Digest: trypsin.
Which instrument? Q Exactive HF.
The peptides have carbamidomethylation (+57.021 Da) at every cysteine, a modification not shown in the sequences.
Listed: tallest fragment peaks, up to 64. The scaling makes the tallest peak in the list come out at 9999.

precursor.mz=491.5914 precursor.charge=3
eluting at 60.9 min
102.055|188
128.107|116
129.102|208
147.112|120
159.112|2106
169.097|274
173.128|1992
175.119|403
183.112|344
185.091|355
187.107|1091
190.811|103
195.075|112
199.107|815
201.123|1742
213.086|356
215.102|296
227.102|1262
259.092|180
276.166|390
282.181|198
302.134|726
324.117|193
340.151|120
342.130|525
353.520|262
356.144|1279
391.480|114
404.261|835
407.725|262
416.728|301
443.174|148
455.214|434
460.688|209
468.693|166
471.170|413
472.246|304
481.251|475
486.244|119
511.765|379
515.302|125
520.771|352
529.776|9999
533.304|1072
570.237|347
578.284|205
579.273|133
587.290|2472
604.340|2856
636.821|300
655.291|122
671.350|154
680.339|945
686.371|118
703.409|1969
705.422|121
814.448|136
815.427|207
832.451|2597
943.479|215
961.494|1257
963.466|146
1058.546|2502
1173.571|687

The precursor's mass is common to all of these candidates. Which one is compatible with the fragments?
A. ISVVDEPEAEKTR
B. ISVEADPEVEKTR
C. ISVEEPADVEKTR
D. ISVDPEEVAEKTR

D, which is ISVDPEEVAEKTR.

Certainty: 99%
Annotation:
y9++: 529.776
y5: 604.340
y7: 832.451
y9: 1058.546
y10++: 587.290
internal-SV-CO: 159.112
a2: 173.128
y6: 703.409
b2: 201.123
internal-PEE: 356.144
internal-PE: 227.102
y8: 961.494
internal-SV: 187.107
y4: 533.304
y12++: 680.339
y3: 404.261
internal-PE-CO: 199.107
internal-SVD: 302.134
y10: 1173.571
internal-DPE: 342.130
y8++: 481.251
internal-PEEV: 455.214
internal-DPEE: 471.170
y1: 175.119
y2: 276.166
internal-DP: 213.086
internal-DP-CO: 185.091
y9-H2O++: 520.771
b2-H2O: 183.112
y8-H2O++: 472.246
y7++: 416.728
y11++: 636.821
internal-VD: 215.102
internal-SV-H2O: 169.097
y7-H2O++: 407.725
y8-H2O: 943.479
y7-NH3: 815.427
y10-H2O++: 578.284
b3-H2O: 282.181
internal-DPE-H2O: 324.117
E immonium: 102.055
internal-EE: 259.092
y7-H2O: 814.448
internal-PEEVAE: 655.291